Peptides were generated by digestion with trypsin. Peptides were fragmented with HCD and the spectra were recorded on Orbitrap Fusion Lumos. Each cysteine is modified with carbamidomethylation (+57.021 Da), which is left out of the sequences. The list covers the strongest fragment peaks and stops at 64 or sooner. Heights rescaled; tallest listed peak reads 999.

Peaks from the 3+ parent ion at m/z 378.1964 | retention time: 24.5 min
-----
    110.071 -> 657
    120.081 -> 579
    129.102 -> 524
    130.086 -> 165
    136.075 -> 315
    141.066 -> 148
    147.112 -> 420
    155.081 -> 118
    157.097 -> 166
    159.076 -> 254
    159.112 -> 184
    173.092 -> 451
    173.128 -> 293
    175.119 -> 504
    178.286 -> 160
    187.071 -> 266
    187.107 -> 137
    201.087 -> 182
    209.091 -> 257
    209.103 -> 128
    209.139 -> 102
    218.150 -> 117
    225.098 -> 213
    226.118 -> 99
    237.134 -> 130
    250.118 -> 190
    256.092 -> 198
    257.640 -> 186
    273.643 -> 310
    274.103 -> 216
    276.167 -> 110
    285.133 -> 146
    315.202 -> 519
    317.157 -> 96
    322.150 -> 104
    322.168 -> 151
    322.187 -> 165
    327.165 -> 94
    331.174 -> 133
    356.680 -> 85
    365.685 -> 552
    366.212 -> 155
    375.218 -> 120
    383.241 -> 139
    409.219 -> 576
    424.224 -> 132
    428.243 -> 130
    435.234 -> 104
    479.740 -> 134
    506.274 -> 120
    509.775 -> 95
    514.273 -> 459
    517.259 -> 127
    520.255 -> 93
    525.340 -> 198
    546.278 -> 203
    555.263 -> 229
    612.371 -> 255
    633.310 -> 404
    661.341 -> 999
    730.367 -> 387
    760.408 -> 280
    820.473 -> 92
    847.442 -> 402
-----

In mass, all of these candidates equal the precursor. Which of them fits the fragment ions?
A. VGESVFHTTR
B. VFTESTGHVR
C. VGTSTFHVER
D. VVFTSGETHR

VGESVFHTTR (A). b and y ions matched in the spectrum: 11 for A, 3 for B, 5 for C and 3 for D.

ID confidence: near certain
Peak annotations:
110.07	Imm-H
120.08	Imm-F
129.10	a2
157.10	b2
175.12	y1
256.09	GES-H2O internal
257.64	y4++
274.10	GES internal
276.17	y2
322.17	y5-H2O++
331.17	y5++
424.22	y7++
514.27	y4
517.26	y9++
661.34	y5
760.41	y6
847.44	y7